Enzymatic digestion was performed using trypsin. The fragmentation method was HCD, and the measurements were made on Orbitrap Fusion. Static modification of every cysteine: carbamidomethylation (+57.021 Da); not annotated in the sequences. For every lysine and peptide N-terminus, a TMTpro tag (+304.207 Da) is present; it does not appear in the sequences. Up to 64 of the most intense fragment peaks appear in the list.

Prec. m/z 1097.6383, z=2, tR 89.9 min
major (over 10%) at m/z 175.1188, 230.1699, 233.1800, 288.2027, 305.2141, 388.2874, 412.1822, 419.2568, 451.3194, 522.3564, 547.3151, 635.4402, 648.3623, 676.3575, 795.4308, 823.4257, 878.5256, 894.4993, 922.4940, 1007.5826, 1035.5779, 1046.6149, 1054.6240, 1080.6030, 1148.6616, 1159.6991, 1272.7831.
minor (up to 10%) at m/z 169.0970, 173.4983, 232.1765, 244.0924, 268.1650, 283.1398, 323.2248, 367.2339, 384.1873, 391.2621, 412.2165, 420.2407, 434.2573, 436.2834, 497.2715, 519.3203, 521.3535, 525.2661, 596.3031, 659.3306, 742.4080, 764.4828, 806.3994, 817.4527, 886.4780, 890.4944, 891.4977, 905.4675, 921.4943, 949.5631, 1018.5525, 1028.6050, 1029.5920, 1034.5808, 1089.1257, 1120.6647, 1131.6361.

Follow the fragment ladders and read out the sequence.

The precursor sits at m/z 1097.6383 with charge 2+, so the neutral mass is 2193.262 Da.

The y series goes from the C-terminus, and its starting value is water plus a proton (19.018):
y1 451.3194: +432.3016 = K(+304.21)
y2 522.3564: +71.0370 = A
y3 635.4402: +113.0838 = L/I
y4 764.4828: +129.0426 = E
y5 878.5256: +114.0428 = N
y6 949.5631: +71.0375 = A
y7 1046.6149: +97.0518 = P
y8 1159.6991: +113.0842 = L/I
y9 1272.7831: +113.0840 = L/I
Taking the last y ion from MH+ leaves 921.49 = a gap that this step does not resolve

b ions in order from the N-terminus, measured from a proton (1.007):
b1 419.2568: +418.2495 = N with the terminal +304.21
b2 547.3151: +128.0583 = Q
b3 676.3575: +129.0424 = E
b4 823.4257: +147.0682 = F
b5 922.4940: +99.0683 = V
b6 1035.5779: +113.0839 = L/I
b7 1148.6616: +113.0837 = L/I

The matched peptide reads NQEFVLLPANEIAK and has a calculated mass of 2193.265 Da. Telling L from I takes more than these masses.

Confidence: confident, 99%
Annotation:
922.4940  b5
1035.5779  b6
1046.6149  y7
823.4257  b4
451.3194  y1
522.3564  y2
676.3575  b3
1148.6616  b7
419.2568  b1
305.2141  intact tag
547.3151  b2
635.4402  y3
795.4308  a4
412.1822  int. PANE
894.4993  a5
1159.6991  y8
648.3623  a3
878.5256  y5
1272.7831  y9
1007.5826  a6
525.2661  int. PANEI
283.1398  int. PAN
764.4828  y4
519.3203  a2
905.4675  b5-NH3
596.3031  int. PANEIA
1018.5525  b6-NH3
949.5631  y6
806.3994  b4-NH3
169.0970  int. PA
1028.6050  y7-H2O
391.2621  a1
244.0924  int. NE
1120.6647  a7
1131.6361  b7-NH3
1029.5920  y7-NH3
659.3306  b3-NH3
1089.1257  prec-NH3^2